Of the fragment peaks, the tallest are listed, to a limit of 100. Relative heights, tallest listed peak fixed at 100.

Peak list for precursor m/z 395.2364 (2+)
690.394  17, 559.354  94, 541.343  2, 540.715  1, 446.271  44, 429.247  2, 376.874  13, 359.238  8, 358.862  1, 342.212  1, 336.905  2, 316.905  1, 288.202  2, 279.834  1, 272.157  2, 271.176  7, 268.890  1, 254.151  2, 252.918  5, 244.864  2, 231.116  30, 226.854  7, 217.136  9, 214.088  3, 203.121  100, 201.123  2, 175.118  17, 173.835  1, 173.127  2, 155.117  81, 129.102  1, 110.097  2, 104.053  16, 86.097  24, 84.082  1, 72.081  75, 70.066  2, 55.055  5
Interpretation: VMVTLAR
Estimated confidence: likely
Other contenders: VMVTALR (long shot)
Two adjacent residues could be the other way round.
Precursor neutral mass: 788.458 Da
Explained peaks, assuming the first: 72.081 = imm. V; 86.097 = imm. L/I; 104.053 = imm. M; 173.127 = int(VT-CO); 175.118 = y1; 201.123 = int(VT); 203.121 = a2; 231.116 = b2; 271.176 = y5-H2O++; 342.212 = y3-NH3; 359.238 = y3; 541.343 = y5-H2O; 559.354 = y5; 690.394 = y6

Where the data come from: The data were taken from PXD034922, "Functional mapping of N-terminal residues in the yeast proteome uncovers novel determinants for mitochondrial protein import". This sample is of Saccharomyces cerevisiae origin. The study tests whether N-terminal acetyltransferases NatA, NatB and NatC bind translating ribosomes that make specific sets of proteins, especially mitochondrial precursors for NatC. Protein A-tagged catalytic subunits (Ard1p, Nat3p, Mak3p) were immunoprecipitated by selective translating ribosome affinity purification, with an untagged strain as control. Co-purified proteins were identified by label-free LC-MS/MS in two independent experiments. The sample: strain: BY4741; material: cells; genotype: NAT3-protein A tagged; treatment: bait Nat3p (NatB); extract: IgG affinity purification of translating ribosomes (sel-TRAP). Digestion was done with trypsin. Acquisition: HCD on Q Exactive.